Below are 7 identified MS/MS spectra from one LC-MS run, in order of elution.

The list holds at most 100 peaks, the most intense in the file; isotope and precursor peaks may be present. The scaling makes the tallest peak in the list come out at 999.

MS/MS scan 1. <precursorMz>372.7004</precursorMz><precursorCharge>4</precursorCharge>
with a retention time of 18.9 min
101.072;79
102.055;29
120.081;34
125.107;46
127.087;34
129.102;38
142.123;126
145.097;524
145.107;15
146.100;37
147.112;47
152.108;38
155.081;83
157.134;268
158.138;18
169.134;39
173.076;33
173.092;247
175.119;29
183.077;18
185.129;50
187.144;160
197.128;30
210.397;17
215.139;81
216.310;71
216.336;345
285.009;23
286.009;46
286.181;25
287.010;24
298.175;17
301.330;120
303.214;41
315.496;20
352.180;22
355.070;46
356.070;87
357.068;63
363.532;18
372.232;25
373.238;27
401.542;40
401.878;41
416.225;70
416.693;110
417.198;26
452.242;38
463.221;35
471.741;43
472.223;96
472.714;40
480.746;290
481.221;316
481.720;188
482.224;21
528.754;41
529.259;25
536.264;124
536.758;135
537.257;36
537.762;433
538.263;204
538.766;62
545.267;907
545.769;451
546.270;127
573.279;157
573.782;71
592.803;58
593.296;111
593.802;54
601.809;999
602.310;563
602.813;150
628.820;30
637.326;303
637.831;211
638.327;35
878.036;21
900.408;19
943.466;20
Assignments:
| m/z | ion |
|---|---|
| 147.112 | y1 |
| 303.214 | y2 |
| 152.108 | y2++ |
| 416.225 | y6++ |
| 480.746 | y7++ |
| 545.267 | y8++ |
| 601.809 | y9++ |
| 401.542 | y9+++ |
| 637.326 | y10++ |
| 215.139 | b2 |
| 593.296 | b10++ |
| 129.102 | y1-H2O |
| 943.466 | y7-NH3 |
| 536.264 | y8-H2O++ |
| 536.758 | y8-NH3++ |
| 592.803 | y9-H2O++ |
| 628.820 | y10-NH3++ |
| 197.128 | b2-H2O |
| 187.144 | a2 |
| 145.097 | TA-CO internal |
| 155.081 | TA-H2O internal |
| 157.134 | AL-CO internal |
| 173.092 | TA internal |
| 185.129 | AL internal |
| 102.055 | immonium E |
| 146.100 | TA-CO internal isotope |
| 158.138 | AL-CO internal isotope |
| 401.878 | y9+++ isotope |
| 537.257 | y8-NH3++ isotope |
| 545.769 | y8++ isotope |
| 546.270 | y8++ 2nd isotope |
| 593.802 | b10++ isotope |
| 602.310 | y9++ isotope |
| 602.813 | y9++ 2nd isotope |
| 637.831 | y10++ isotope |
| 638.327 | y10++ 2nd isotope |
What it could be:
1) LTALEERENERK (0.99)
Bonds covered: 7 of 11; Precursor neutral mass: 1486.772 Da

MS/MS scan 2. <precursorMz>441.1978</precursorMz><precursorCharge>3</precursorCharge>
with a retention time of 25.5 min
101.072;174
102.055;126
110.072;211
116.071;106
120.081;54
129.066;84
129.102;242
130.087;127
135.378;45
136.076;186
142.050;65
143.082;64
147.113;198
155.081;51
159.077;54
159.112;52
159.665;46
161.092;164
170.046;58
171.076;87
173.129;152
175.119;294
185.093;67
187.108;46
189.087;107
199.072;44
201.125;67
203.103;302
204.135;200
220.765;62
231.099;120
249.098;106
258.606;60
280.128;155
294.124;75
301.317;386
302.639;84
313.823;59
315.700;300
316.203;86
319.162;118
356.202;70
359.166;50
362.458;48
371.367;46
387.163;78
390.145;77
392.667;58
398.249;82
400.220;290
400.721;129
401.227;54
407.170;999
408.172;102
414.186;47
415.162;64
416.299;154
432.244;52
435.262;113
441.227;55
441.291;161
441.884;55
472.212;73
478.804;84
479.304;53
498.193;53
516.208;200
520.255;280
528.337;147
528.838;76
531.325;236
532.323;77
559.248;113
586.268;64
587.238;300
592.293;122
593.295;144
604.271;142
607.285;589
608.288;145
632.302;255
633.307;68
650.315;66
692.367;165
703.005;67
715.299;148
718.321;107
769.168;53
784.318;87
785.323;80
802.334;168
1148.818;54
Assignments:
| m/z | ion |
|---|---|
| 175.119 | y1 |
| 407.170 | y3 |
| 520.255 | y4 |
| 607.285 | y5 |
| 387.163 | b3 |
| 516.208 | b4 |
| 258.606 | b4++ |
| 587.238 | b5 |
| 294.124 | b5++ |
| 715.299 | b6 |
| 802.334 | b7 |
| 390.145 | y3-NH3 |
| 718.321 | y6-NH3 |
| 498.193 | b4-H2O |
| 784.318 | b7-H2O |
| 392.667 | b7-H2O++ |
| 359.166 | a3 |
| 559.248 | a5 |
| 400.220 | AQSI internal |
| 472.212 | DREA internal |
| 101.072 | immonium Q |
| 102.055 | immonium E |
| 401.227 | AQSI internal isotope |
| 408.172 | y3 isotope |
| 608.288 | y5 isotope |
| 785.323 | b7-H2O isotope |
What it could be:
1) DDREAQSICER (0.99)
Bonds covered: 7 of 10; Precursor neutral mass: 1320.572 Da

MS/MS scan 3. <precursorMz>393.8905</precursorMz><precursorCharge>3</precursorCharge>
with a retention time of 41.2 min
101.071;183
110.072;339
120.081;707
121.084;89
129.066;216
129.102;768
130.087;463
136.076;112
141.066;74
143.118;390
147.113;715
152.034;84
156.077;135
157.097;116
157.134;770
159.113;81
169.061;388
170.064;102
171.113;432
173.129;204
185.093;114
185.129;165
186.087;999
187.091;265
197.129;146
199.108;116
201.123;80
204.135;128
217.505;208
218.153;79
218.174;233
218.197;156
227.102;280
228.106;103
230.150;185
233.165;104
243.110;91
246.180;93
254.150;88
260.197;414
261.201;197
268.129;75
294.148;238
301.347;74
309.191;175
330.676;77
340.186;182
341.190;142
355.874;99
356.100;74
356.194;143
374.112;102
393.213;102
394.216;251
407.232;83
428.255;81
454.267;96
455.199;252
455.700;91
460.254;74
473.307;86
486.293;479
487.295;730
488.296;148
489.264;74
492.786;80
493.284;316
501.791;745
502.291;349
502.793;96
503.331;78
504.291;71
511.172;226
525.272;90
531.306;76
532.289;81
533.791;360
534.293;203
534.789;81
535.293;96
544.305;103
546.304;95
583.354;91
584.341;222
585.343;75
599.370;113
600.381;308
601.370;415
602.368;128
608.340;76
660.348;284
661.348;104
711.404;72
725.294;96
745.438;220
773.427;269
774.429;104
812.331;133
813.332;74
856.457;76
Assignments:
| m/z | ion |
|---|---|
| 147.113 | y1 |
| 294.148 | y2 |
| 407.232 | y3 |
| 460.254 | y7++ |
| 533.791 | y8++ |
| 356.194 | y8+++ |
| 546.304 | b4 |
| 773.427 | b6 |
| 129.102 | y1-H2O |
| 130.087 | y1-NH3 |
| 230.150 | y2-CH4SO |
| 428.255 | y7-CH4SO++ |
| 501.791 | y8-CH4SO++ |
| 525.272 | y8-NH3++ |
| 233.165 | a2 |
| 745.438 | a6 |
| 101.071 | immonium Q |
| 120.081 | immonium F |
| 121.084 | immonium F isotope |
| 502.291 | y8-CH4SO++ isotope |
| 502.793 | y8-CH4SO++ 2nd isotope |
| 534.293 | y8++ isotope |
| 774.429 | b6 isotope |
What it could be:
1) IFREVQIM(+15.99)K (0.99)
Bonds covered: 6 of 8; Precursor neutral mass: 1178.650 Da

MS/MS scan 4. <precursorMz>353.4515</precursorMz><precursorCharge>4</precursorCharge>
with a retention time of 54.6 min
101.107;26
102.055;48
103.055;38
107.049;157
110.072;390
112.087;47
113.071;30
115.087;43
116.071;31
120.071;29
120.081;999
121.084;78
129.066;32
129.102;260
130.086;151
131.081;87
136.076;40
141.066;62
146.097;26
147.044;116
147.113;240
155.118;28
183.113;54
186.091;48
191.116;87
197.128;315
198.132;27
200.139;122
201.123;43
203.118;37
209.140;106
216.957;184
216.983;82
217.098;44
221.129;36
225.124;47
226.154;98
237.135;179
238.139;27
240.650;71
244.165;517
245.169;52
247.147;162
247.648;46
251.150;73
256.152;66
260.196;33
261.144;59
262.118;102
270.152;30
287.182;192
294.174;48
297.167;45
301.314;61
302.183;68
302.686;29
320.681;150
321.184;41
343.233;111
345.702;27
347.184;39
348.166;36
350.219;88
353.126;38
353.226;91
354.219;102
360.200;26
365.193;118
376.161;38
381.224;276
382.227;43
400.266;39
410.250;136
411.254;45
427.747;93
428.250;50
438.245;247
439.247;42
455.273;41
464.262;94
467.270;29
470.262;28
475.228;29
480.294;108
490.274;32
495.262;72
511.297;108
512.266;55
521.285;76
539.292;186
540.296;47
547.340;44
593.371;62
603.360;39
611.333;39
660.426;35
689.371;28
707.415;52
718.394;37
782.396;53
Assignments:
| m/z | ion |
|---|---|
| 147.113 | y1 |
| 244.165 | y2 |
| 343.233 | y3 |
| 480.294 | y4 |
| 240.650 | y4++ |
| 593.371 | y5 |
| 707.415 | y6 |
| 427.747 | y7++ |
| 129.102 | y1-H2O |
| 130.086 | y1-NH3 |
| 226.154 | y2-H2O |
| 345.702 | y6-NH3++ |
| 225.124 | b2-H2O |
| 381.224 | b3-H2O |
| 191.116 | b3-H2O++ |
| 438.245 | b4-H2O |
| 539.292 | b5-H2O |
| 270.152 | b5-H2O++ |
| 102.055 | a1 |
| 197.128 | VP internal |
| 209.140 | HV-CO internal |
| 237.135 | HV internal |
| 251.150 | IH internal |
| 262.118 | FN internal |
| 350.219 | IHV internal |
| 365.193 | NIH internal |
| 464.262 | NIHV internal |
| 101.107 | immonium K |
| 110.072 | immonium H |
| 112.087 | immonium R-NH3 |
| 120.081 | immonium F |
| 121.084 | immonium F isotope |
| 198.132 | VP internal isotope |
| 238.139 | HV internal isotope |
| 245.169 | y2 isotope |
| 382.227 | b3-H2O isotope |
| 428.250 | y7++ isotope |
| 439.247 | b4-H2O isotope |
| 540.296 | b5-H2O isotope |
What it could be:
1) ELRGTFNIHVPK (0.99)
Bonds covered: 7 of 11; Precursor neutral mass: 1409.777 Da

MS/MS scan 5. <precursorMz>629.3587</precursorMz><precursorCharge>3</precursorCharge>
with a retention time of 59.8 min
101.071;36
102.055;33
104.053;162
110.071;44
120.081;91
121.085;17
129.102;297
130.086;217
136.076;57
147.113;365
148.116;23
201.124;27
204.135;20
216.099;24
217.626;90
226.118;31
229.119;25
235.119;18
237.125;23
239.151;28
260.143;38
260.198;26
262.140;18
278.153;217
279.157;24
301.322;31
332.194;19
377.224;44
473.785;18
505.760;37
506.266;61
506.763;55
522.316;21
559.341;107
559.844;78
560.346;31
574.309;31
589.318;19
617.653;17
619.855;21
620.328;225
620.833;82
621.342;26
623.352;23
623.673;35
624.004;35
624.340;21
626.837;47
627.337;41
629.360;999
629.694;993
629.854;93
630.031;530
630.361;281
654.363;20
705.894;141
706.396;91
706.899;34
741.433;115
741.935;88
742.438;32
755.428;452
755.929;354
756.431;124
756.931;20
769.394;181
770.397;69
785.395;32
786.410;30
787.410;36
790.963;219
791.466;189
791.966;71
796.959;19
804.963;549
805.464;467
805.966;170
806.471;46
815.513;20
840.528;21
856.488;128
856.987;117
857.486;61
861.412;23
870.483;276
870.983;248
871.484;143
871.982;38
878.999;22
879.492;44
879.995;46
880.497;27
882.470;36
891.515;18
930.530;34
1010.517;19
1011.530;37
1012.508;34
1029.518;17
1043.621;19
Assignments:
| m/z | ion |
|---|---|
| 147.113 | y1 |
| 278.153 | y2 |
| 377.224 | y3 |
| 891.515 | y8 |
| 559.341 | y10++ |
| 654.363 | b6 |
| 769.394 | b7 |
| 882.470 | b8 |
| 619.855 | b11++ |
| 705.894 | b13++ |
| 755.428 | b14++ |
| 804.963 | b15++ |
| 870.483 | b16++ |
| 129.102 | y1-H2O |
| 130.086 | y1-NH3 |
| 260.143 | y2-H2O |
| 239.151 | b2-NH3 |
| 120.081 | b2-NH3++ |
| 623.352 | prec-H2O+++ |
| 629.360 | prec+++ |
| 201.124 | IS internal |
| 229.119 | DL internal |
| 101.071 | immonium Q |
| 104.053 | immonium M |
| 148.116 | y1 isotope |
| 279.157 | y2 isotope |
| 559.844 | y10++ isotope |
| 560.346 | y10++ 2nd isotope |
| 629.694 | prec+++ isotope |
| 630.031 | prec+++ 2nd isotope |
| 630.361 | prec+++ 3rd isotope |
| 706.396 | b13++ isotope |
| 706.899 | b13++ 2nd isotope |
| 755.929 | b14++ isotope |
| 756.431 | b14++ 2nd isotope |
| 756.931 | b14++ 3rd isotope |
| 770.397 | b7 isotope |
| 805.464 | b15++ isotope |
| 805.966 | b15++ 2nd isotope |
| 806.471 | b15++ 3rd isotope |
| 870.983 | b16++ isotope |
| 871.484 | b16++ 2nd isotope |
| 871.982 | b16++ 3rd isotope |
What it could be:
1) VRQQAADLISRTAVVMK (0.99)
Bonds covered: 9 of 16; Precursor neutral mass: 1885.054 Da

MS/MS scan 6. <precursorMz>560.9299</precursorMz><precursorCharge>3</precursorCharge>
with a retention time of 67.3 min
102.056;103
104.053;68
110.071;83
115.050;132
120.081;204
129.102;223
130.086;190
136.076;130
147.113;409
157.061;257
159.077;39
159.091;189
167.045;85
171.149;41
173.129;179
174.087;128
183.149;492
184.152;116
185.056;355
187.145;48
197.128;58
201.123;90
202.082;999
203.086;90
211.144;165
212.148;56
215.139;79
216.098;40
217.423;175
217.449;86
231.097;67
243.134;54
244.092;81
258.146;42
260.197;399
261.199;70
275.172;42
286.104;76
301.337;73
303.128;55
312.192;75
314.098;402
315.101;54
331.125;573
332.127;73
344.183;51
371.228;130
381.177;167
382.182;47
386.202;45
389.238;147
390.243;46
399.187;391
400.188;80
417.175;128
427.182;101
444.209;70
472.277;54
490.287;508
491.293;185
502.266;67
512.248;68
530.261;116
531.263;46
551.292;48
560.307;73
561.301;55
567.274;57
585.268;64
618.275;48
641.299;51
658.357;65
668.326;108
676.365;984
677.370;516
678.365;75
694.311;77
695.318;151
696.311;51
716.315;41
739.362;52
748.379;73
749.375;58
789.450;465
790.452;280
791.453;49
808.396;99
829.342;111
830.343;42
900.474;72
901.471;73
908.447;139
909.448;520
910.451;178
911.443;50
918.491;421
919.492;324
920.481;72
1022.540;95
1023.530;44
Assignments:
| m/z | ion |
|---|---|
| 147.113 | y1 |
| 275.172 | y2 |
| 567.274 | y4 |
| 668.326 | y5 |
| 739.362 | y6 |
| 211.144 | b2 |
| 585.268 | b6 |
| 829.342 | b8 |
| 129.102 | y1-H2O |
| 130.086 | y1-NH3 |
| 258.146 | y2-NH3 |
| 386.202 | y3-H2O |
| 696.311 | b7-H2O |
| 183.149 | a2 |
| 102.056 | immonium E |
| 136.076 | immonium Y |
| 184.152 | a2 isotope |
| 212.148 | b2 isotope |
| 830.343 | b8 isotope |
What it could be:
1) LPACEAEDLATYEQK (0.90)
Bonds covered: 8 of 14; Precursor neutral mass: 1679.768 Da

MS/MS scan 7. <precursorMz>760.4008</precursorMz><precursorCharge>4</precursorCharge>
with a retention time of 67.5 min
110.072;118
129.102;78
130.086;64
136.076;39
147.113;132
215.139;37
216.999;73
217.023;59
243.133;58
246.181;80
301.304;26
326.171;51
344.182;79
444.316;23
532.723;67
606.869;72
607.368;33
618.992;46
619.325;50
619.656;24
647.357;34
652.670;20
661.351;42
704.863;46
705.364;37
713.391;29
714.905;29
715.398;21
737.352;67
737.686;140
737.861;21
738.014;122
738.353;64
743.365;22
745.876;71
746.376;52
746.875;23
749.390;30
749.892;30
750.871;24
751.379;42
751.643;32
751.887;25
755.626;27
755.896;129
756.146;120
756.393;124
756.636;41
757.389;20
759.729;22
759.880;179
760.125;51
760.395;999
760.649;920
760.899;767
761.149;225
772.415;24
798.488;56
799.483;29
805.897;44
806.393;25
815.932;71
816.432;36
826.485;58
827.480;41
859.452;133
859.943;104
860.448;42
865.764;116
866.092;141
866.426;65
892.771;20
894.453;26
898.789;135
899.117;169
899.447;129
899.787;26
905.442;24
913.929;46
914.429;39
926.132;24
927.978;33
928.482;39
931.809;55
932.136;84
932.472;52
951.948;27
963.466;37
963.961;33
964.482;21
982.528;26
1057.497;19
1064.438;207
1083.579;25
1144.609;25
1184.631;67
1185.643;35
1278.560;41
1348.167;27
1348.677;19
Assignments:
| m/z | ion |
|---|---|
| 147.113 | y1 |
| 246.181 | y2 |
| 444.316 | y4 |
| 606.869 | y11++ |
| 714.905 | y13++ |
| 772.415 | y14++ |
| 815.932 | y15++ |
| 859.452 | y16++ |
| 927.978 | y17++ |
| 618.992 | y17+++ |
| 652.670 | y18+++ |
| 982.528 | b8 |
| 1083.579 | b9 |
| 1184.631 | b10 |
| 661.351 | b11++ |
| 704.863 | b12++ |
| 805.897 | b14++ |
| 913.929 | b16++ |
| 963.466 | b17++ |
| 865.764 | b23+++ |
| 898.789 | b24+++ |
| 931.809 | b25+++ |
| 129.102 | y1-H2O |
| 130.086 | y1-NH3 |
| 755.896 | prec-H2O++++ |
| 756.146 | prec-NH3++++ |
| 760.395 | prec++++ |
| 326.171 | EVP internal |
| 110.072 | immonium H |
| 136.076 | immonium Y |
| 607.368 | y11++ isotope |
| 619.325 | y17+++ isotope |
| 619.656 | y17+++ 2nd isotope |
| 705.364 | b12++ isotope |
| 756.393 | prec-NH3++++ isotope |
| 760.649 | prec++++ isotope |
| 760.899 | prec++++ 2nd isotope |
| 761.149 | prec++++ 3rd isotope |
| 806.393 | b14++ isotope |
| 816.432 | y15++ isotope |
| 866.092 | b23+++ isotope |
| 866.426 | b23+++ 2nd isotope |
| 899.117 | b24+++ isotope |
| 899.447 | b24+++ 2nd isotope |
| 899.787 | b24+++ 3rd isotope |
| 914.429 | b16++ isotope |
| 928.482 | y17++ isotope |
| 932.136 | b25+++ isotope |
| 932.472 | b25+++ 2nd isotope |
| 963.961 | b17++ isotope |
| 1185.643 | b10 isotope |
What it could be:
1) YYLRVSTVTTHSSDSEVPSRVTEVVVK (0.99)
Bonds covered: 13 of 26; Precursor neutral mass: 3037.574 Da

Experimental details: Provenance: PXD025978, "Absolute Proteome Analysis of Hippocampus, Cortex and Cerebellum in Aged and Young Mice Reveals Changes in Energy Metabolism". Sample source (organism): Mus musculus. Conditions of this sample: strain: C57BL/10J; extract: SDS lysate, MED FASP LysC and trypsin digest. Digest: trypsin. The spectra come from Q Exactive HF, and fragmentation was by HCD.